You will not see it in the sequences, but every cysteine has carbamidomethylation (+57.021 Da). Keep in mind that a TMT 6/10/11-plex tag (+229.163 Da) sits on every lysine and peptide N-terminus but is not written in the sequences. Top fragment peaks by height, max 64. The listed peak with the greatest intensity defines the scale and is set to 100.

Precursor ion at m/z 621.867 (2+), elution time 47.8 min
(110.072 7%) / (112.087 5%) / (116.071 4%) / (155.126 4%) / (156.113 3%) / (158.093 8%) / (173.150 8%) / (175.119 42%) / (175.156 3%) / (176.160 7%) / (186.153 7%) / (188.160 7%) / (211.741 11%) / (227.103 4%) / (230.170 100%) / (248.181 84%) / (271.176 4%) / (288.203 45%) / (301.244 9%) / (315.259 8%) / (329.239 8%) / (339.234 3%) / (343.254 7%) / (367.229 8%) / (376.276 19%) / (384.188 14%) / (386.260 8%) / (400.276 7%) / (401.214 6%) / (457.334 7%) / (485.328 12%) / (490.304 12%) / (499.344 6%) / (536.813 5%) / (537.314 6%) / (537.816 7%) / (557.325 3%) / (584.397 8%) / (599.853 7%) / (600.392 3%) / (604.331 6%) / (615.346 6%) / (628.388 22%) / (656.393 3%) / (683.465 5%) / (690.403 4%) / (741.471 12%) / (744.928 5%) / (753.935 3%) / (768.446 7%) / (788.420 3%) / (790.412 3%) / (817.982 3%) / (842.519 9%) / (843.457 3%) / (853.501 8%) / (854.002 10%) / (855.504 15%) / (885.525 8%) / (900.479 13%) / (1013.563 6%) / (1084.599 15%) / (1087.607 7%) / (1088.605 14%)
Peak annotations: 112.087 is immonium R-NH3 | 158.093 is y(1)-NH3 | 175.119 is y(1) | 230.170 is whole tag | 315.259 is a(1) | 343.254 is b(1) | 384.188 is y(3)-NH3 | 400.276 is b(2) | 401.214 is y(3) | 499.344 is b(3) | 600.392 is a(4) | 615.346 is y(5) | 628.388 is b(4) | 741.471 is b(5) | 842.519 is b(6) | 843.457 is y(7) | 900.479 is y(8)
Shortlist:
1) LGVEITPER, 0.99
Mods: only the fixed ones
Elemental formula: C52[13C]4H96N13[15N]O17
Backbone bonds with an ion: 7 of 8
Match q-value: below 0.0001
Species: Synechococcus elongatus
Observed mass: 1241.719 Da

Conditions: Sample source (organism): Synechococcus elongatus PCC 7942 = FACHB-805. Conditions of this sample: strain: PCC 7942; method: TMT labelling, nanoLC-MS/MS Q Exactive HF-X, HCD DDA; mixed conditions: uninduced, 2 h induced, 4 h induced degron system (3 replicates each). The sample was digested using trypsin.